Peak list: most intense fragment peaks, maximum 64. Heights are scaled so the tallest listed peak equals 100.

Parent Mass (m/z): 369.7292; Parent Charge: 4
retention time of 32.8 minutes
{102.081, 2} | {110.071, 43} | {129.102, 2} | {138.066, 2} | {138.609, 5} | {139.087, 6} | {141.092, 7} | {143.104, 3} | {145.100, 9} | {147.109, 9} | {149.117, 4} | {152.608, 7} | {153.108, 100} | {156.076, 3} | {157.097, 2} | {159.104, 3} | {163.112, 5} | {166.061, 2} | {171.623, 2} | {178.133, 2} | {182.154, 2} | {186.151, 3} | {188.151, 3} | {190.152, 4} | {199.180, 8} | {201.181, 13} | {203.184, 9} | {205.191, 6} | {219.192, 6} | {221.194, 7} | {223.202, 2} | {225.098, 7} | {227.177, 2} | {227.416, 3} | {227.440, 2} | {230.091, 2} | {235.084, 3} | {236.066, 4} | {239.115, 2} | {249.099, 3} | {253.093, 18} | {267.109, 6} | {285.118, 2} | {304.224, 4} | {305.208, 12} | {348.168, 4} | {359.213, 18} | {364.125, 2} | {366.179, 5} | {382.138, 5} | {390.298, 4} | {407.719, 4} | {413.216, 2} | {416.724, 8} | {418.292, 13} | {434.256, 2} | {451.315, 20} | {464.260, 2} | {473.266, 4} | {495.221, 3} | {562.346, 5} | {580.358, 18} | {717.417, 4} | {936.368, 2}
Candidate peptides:
  (itraq8)-IILDHEK(itraq8): 0.99
Modifications: an iTRAQ 8-plex tag on the N-terminus and an iTRAQ 8-plex tag on K7 | Molecular formula: C53[13C]14H114N16[15N]2O18 | Theoretical neutral mass: 1474.8969 Da | Error: -6.2 ppm | Matched intensity: 31% | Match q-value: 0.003 | Measured neutral mass: 1474.888 Da | Order not shown by the fragments: none
What each peak is: imm H = 110.071, y1 = 451.315, y2 = 580.358, y3²⁺ = 359.213, b1 = 418.292, y4²⁺ = 416.724, y2-H2O = 562.346, y4-H2O²⁺ = 407.719, y5²⁺ = 473.266, a1 = 390.298, y3 = 717.417, int. LDHE = 495.221, y5-H2O²⁺ = 464.260

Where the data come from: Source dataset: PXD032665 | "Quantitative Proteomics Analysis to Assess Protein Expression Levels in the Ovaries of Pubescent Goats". The sample is from Capra hircus. Recorded for this sample: strain: Anhui white goat; material: ovary; itraq mix: prepubertal and pubertal ovaries. Protease: trypsin. The mass spectrometer was Q Exactive HF.